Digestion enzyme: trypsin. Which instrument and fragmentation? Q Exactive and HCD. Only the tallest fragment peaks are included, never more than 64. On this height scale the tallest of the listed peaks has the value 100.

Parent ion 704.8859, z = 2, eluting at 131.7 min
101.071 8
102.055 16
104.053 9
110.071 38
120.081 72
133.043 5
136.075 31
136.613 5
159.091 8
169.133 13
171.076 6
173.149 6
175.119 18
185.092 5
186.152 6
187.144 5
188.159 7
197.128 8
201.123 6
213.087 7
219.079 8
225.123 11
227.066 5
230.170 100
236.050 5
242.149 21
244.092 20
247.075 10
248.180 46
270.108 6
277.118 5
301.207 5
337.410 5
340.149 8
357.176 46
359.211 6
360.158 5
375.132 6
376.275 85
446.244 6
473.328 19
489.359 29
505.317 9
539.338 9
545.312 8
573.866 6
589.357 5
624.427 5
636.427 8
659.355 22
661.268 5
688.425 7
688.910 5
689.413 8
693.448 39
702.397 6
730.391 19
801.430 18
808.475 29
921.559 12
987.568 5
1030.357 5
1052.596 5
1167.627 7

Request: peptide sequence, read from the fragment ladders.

Charge 2+ and m/z 704.8859 put the neutral mass of the precursor at 1407.757 Da.

The y ions, taken from the C-terminus, build up from water plus a proton (19.018):
y1 376.275: +357.257 = K(+229.16)
y2 489.359: +113.084 = L/I
y3 636.427: +147.068 = F
y4 693.448: +57.021 = G
y5 808.475: +115.027 = D
y6 921.559: +113.084 = L/I
y7 1052.596: +131.037 = M
y8 1167.627: +115.031 = D
The last y ion falls 241.14 short of MH+, which corresponds to possibly L/I + Q

b ions: N-terminus first, starting mass one proton (1.007):
b2 242.149: +241.142 = possibly L/I + Q
b3 357.176: +115.027 = D

These steps get as far as (241.142 Da)DMLDGFLK[TMT6plex], leaving the gaps open. Any L could be I.

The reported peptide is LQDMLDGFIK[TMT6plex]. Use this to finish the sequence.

241.142: LQ, 241.143 by calculation
The whole peptide comes to 1407.763 Da, against 1407.757 measured.

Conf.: secure
Ions assigned: 230.170 intact tag; 376.275 y1; 120.081 immonium F; 357.176 b3; 693.448 y4; 489.359 y2; 808.475 y5; 242.149 b2; 921.559 y6; 225.123 b2-NH3; 104.053 immonium M; 101.071 immonium Q; 636.427 y3; 340.149 b3-NH3; 1167.627 y8; 375.132 internal QDM; 360.158 internal DML; 1052.596 y7